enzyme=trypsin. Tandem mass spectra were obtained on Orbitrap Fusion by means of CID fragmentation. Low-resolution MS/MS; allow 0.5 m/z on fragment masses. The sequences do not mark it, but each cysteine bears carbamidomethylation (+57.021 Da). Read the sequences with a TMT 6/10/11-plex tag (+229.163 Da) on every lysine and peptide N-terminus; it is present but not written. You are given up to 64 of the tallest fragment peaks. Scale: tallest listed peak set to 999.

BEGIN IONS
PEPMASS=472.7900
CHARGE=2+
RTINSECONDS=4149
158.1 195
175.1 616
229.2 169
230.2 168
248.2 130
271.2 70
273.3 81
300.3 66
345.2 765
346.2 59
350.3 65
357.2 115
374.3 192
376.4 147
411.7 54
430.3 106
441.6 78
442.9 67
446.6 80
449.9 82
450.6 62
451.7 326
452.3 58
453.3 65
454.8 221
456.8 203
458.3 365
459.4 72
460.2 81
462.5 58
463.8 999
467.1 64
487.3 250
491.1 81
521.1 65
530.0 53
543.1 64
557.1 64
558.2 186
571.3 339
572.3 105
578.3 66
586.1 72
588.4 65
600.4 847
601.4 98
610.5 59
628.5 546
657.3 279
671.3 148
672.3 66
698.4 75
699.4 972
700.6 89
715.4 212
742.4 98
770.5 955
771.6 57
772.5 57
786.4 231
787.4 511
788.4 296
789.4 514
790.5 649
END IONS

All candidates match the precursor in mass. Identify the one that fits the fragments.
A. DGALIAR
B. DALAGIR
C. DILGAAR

C - DILGAAR.

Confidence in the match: high
Peak assignments: 158.1 = y1-NH3+, 175.1 = y1+, 229.2 = y2-NH3+, 345.2 = b1+, 357.2 = y4-NH3+, 374.3 = y4+, 430.3 = a2+, 458.3 = b2+, 459.4 = b2+ iso1, 463.8 = p-H2O++, 487.3 = y5+, 571.3 = b3+, 572.3 = b3+ iso1, 600.4 = y6+, 601.4 = y6+ iso1, 610.5 = b4-H2O+, 628.5 = b4+, 699.4 = b5+, 700.6 = b5+ iso1, 770.5 = b6+, 771.6 = b6+ iso1